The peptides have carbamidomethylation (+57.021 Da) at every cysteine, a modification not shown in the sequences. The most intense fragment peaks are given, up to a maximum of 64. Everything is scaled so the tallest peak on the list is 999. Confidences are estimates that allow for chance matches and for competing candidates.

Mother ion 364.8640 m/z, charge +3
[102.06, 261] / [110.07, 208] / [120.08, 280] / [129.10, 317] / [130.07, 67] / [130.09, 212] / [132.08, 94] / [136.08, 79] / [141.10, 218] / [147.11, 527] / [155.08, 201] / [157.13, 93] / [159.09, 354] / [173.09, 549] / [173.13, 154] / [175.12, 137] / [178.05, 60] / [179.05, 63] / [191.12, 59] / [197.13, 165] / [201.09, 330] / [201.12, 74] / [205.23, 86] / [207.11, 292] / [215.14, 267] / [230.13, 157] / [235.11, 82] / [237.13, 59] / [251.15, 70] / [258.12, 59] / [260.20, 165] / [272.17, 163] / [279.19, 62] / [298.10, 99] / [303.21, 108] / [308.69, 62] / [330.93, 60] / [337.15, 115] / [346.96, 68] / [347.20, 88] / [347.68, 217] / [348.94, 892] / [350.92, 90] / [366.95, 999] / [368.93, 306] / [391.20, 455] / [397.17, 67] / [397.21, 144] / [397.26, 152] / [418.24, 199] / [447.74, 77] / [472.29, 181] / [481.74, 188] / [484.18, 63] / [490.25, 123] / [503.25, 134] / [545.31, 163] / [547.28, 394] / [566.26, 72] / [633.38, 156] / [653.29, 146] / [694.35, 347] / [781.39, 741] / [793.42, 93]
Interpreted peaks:
147.11: y1 +K
260.20: y2 +L
397.26: y3 +H
633.38: y5 +HV
793.42: y6 +C
397.21: y6 2+
490.25: y7 2+ +W
129.10: y1-H2O
130.09: y1-NH3
481.74: y7-NH3 2+
272.17: a2
110.07: imm H
159.09: imm W
Peptide: LWCHVHLK
Est. probability: 99%
PTMs: only the fixed ones | Calculated monoisotopic mass: 1091.5699 Da | Intensity explained: 22% | From protein: Tyrosine-protein kinase BAZ1B (BAZ1B, Q9UIG0) | Measured neutral mass: 1091.570 Da

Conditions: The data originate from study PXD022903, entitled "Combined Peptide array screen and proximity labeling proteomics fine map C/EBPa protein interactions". Organism of origin: Homo sapiens. Recorded for this sample: strain: NB4; material: cells; genotype: BirA* ligase only (control); extract: neutravidin pulldown of biotinylated proteins; method: BioID, label-free DDA, Q Exactive HF-X. Protein digestion was performed with trypsin. MS2 fragmentation method: HCD.